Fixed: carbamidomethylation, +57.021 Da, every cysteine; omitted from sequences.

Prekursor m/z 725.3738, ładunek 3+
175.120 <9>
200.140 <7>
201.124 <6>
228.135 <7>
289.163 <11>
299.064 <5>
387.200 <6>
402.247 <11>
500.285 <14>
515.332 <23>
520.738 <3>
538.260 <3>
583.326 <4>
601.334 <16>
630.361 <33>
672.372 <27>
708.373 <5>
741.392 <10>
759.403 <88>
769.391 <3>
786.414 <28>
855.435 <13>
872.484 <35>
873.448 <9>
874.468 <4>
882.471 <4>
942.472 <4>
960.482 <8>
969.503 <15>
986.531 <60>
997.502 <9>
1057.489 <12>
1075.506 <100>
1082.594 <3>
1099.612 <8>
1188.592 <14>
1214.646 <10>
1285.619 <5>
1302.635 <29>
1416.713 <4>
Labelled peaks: {"y1": 175.120, "y2": 289.163, "y3": 402.247, "y4": 515.332, "y5": 630.361, "y6": 759.403, "y7": 872.484, "y8": 986.531, "y9": 1099.612, "y10": 1214.646, "b3": 387.200, "b4": 500.285, "b5": 601.334, "b6": 672.372, "b7": 786.414, "b8": 873.448, "b9": 960.482, "b10": 1075.506, "b10++": 538.260, "b11": 1188.592, "b12": 1302.635, "y6-H2O": 741.392, "y8-NH3": 969.503, "y9-NH3": 1082.594, "b5-H2O": 583.326, "b7-NH3": 769.391, "b8-H2O": 855.435, "b9-H2O": 942.472, "b10-H2O": 1057.489, "b12-NH3": 1285.619, "internal-IN-CO": 200.140, "internal-IN": 228.135}
Plausible peptides:
1. RTEITANSSDINIEDLINR | very strong
Modified residues: none; Elemental formula: C89H152N28O35; Calculated monoisotopic mass: 2173.0975 Da; Bond coverage: 16 of 18; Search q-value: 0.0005; Protein: DNA gyrase subunit A (gyrA, A0A7H8UF28); Observed mass: 2173.100 Da; Residues whose order the peaks leave open: R1-E3

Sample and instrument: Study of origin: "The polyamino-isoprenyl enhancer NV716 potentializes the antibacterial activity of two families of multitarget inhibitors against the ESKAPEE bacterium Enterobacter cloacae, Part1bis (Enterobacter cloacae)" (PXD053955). This sample is of Enterobacter cloacae origin. The sample: strain: ATCC 23355; material: cell lysate; extract: streptavidin enrichment of click-labelled proteins. Digestion enzyme: trypsin. Source instrument: Q Exactive Plus. Where isotope peaks gave a fragment's charge, it was converted to its singly charged m/z.